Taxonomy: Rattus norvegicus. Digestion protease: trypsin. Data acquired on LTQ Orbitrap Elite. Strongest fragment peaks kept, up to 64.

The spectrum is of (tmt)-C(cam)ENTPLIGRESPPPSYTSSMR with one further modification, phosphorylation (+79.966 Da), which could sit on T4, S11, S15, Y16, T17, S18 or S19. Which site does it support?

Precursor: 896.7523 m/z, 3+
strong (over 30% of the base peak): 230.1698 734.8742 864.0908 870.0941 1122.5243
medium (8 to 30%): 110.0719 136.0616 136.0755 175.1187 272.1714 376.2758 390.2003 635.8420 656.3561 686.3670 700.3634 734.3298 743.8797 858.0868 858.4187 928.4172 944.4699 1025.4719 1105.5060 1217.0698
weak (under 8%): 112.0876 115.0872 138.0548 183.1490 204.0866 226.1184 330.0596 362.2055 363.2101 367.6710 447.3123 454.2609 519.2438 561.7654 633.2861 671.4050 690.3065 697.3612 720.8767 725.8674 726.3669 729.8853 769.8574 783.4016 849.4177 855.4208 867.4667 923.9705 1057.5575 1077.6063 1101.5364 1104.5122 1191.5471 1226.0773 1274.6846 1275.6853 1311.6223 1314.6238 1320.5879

The site is S11: (tmt)-C(cam)ENTPLIGRES(ph)PPPSYTSSMR. Placement on S11 fits y8 at 928.4172, y9 at 1025.4719 and y10 at 1122.5243; placement on S15 does not. S11 accounts for y8 at 928.4172, y9 at 1025.4719 and y10 at 1122.5243, which Y16 cannot do. y8 at 928.4172, y9 at 1025.4719 and y10 at 1122.5243 can be matched with the modification on S11, but not with it on T17.

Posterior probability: 99%
Fragment matches: 734.8742 -> b11-H3PO4++, 1122.5243 -> y10, 864.0908 -> p-H3PO4+++, 230.1698 -> cleaved tag, 175.1187 -> y1, 635.8420 -> b9++, 1025.4719 -> y9, 734.3298 -> b4, 944.4699 -> b6, 700.3634 -> b10++, 136.0755 -> imm Y, 390.2003 -> b1, 1105.5060 -> y10-NH3, 928.4172 -> y8, 633.2861 -> b3, 1057.5575 -> b7, 519.2438 -> b2, 1104.5122 -> y10-H2O, 1191.5471 -> y11-H3PO4, 783.4016 -> b12-H3PO4++, 1320.5879 -> y12-H3PO4, 362.2055 -> a1, 561.7654 -> y10++, 923.9705 -> b15-H3PO4++, 112.0876 -> imm R-NH3